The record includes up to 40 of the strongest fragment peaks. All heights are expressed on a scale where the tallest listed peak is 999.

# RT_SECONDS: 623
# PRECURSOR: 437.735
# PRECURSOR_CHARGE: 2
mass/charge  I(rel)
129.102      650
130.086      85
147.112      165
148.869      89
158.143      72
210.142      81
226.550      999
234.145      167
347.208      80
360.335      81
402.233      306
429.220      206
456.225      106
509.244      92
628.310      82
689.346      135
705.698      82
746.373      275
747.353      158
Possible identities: {"KGSAEPASK": "99%"}
Formula: C36H63N11O14
Intensity explained: 51%
Bond coverage: 5 of 8
Order not shown by the fragments: S3-E5, P6-A7
Peaks accounted for: 129.102 y1-H2O; 130.086 y1-NH3; 147.112 y1; 234.145 y2; 402.233 y4; 429.220 precursor-NH3 2+; 689.346 y7; 746.373 y8

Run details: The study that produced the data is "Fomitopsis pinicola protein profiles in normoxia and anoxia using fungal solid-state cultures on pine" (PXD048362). organism=Fomitopsis pinicola. Digestion: trypsin. Analysis was carried out on Orbitrap Exploris 480.